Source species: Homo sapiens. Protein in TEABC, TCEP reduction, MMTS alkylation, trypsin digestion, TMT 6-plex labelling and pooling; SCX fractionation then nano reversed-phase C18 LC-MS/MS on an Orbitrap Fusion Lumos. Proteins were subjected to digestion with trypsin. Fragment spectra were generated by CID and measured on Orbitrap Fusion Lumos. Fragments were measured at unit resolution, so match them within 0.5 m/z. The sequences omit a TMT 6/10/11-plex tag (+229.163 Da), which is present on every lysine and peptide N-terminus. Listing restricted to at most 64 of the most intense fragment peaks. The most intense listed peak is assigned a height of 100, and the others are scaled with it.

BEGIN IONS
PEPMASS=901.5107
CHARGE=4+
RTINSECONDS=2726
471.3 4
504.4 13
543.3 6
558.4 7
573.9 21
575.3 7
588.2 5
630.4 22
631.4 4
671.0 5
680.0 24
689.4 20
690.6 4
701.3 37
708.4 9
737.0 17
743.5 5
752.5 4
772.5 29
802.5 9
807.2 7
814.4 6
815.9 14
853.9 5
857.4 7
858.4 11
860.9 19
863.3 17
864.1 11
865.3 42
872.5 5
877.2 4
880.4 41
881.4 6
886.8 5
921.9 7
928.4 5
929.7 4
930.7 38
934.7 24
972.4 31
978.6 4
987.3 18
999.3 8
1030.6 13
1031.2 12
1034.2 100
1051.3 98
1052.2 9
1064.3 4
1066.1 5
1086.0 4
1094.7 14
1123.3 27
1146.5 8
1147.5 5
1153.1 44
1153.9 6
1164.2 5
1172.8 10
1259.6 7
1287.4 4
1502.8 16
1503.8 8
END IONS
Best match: ASQPDVDGFLVGGASLKPEFVDIINAKQ (almost certain)
Mods: only the fixed ones | Formula: C155[13C]12H267N36[15N]3O48 | Precursor mass error: +4.8 ppm | Intensity explained: 51% | Bonds covered: 16 of 27 | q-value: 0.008 | Measured neutral mass: 3602.014 Da | Specificity: one end was not made by the enzyme
Explained peaks: 504.4: y2, 558.4: y3-NH3, 573.9: b9^2, 575.3: y3, 680.0: b11^2, 689.4: y4, 690.6: y4+i, 708.4: b12^2, 737.0: b13^2, 772.5: b14^2, 802.5: y5, 815.9: b15^2, 872.5: b16^2, 930.7: y12^2, 987.3: y13^2, 999.3: b8, 1030.6: y7 or y14^2, 1051.3: b17^2, 1066.1: y15^2, 1094.7: y16^2, 1123.3: y17^2, 1146.5: b9, 1147.5: b9+i, 1153.1: b27^3, 1172.8: y18^2, 1259.6: b10, 1287.4: b21^2, 1502.8: y11, 1503.8: y11+i